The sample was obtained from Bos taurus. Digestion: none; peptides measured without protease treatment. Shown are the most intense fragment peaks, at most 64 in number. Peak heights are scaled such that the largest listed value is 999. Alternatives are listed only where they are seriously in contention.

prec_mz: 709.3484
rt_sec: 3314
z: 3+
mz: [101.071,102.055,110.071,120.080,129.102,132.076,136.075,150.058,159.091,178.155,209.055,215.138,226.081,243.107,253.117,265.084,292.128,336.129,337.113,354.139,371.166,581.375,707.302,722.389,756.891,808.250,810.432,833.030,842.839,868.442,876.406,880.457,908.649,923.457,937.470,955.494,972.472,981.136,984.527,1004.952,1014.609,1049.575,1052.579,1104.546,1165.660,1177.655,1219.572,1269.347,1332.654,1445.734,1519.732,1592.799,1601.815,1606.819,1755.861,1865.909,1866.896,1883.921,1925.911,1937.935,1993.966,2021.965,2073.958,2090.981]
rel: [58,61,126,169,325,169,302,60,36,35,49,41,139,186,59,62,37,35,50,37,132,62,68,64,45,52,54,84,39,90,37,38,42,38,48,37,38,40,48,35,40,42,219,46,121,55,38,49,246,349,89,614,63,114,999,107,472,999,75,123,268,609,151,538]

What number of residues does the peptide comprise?
The peptide has 17 residues.

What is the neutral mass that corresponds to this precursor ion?
The calculation (m/z − 1.00728) × 3 returns 2125.023 Da.

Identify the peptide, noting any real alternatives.
NQQYFLLDRQIKNAEDM
How sure: 0.99
Other candidates: none

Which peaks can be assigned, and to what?
immonium Q (101.071) | immonium E (102.055) | immonium F (120.080) | immonium Y (136.075) | y1 (150.058) | b2-NH3 (226.081) | b2 (243.107) | y2 (265.084) | int(QY) (292.128) | b3-NH3 (354.139) | b3 (371.166) | y6 (707.302) | y9 (1104.546) | y10 (1219.572) | y11 (1332.654) | y12 (1445.734) | y13 (1592.799) | y14 (1755.861) | y15-H2O (1865.909) | y15-NH3 (1866.896) | y15 (1883.921) | y16-H2O (1993.966)